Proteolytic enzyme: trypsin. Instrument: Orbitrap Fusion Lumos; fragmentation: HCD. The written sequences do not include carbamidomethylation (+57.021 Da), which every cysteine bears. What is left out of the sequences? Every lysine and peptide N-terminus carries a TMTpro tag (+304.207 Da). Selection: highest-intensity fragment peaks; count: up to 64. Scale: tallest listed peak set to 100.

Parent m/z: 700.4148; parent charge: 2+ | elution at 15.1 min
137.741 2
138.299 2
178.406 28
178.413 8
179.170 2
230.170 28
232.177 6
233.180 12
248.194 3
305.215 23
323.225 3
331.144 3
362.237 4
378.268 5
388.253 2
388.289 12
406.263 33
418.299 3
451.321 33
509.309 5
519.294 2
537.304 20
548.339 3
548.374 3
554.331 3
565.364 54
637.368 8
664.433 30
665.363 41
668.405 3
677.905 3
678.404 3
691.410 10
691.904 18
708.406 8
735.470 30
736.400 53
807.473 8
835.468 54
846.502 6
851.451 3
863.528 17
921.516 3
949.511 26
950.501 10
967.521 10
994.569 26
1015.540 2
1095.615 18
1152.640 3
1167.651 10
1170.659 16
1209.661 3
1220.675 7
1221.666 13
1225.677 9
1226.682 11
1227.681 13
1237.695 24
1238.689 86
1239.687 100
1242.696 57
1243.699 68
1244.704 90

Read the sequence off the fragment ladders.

The precursor m/z of 700.4148 at charge 2+ translates to a neutral mass of 1398.815 Da.

Beginning at water plus a proton (19.018), read the y ions from the C-terminus:
y1 451.321: +432.303 = K(+304.21)
y2 565.364: +114.043 = N
y3 664.433: +99.069 = V
y4 735.470: +71.037 = A
y5 863.528: +128.058 = Q
y6 994.569: +131.041 = M
Gap between the last y ion and the whole peptide (MH+): 405.25 = T with the terminal +304.21

With a proton (1.007) as the starting point, the b ladder from the N-terminus reads:
b1 406.263: +405.256 = T with the terminal +304.21
b2 537.304: +131.041 = M
b3 665.363: +128.059 = Q
b4 736.400: +71.037 = A
b5 835.468: +99.068 = V
b6 949.511: +114.043 = N
The last b ion falls 432.30 short of MH+ minus water, which corresponds to K(+304.21)

Peptide: TMQAVNK | calculated mass: 1398.815 Da.

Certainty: 99%
Assigned peaks: 451.321 = y1 | 565.364 = y2 | 664.433 = y3 | 735.470 = y4 | 863.528 = y5 | 994.569 = y6 | 406.263 = b1 | 537.304 = b2 | 665.363 = b3 | 736.400 = b4 | 835.468 = b5 | 949.511 = b6 | 548.339 = y2-NH3 | 846.502 = y5-NH3 | 519.294 = b2-H2O | 378.268 = a1 | 509.309 = a2 | 637.368 = a3 | 708.406 = a4 | 807.473 = a5 | 921.516 = a6 | 691.410 = precursor-H2O 2+ | 691.904 = precursor-NH3 2+ | 331.144 = int(MQA) | 305.215 = intact tag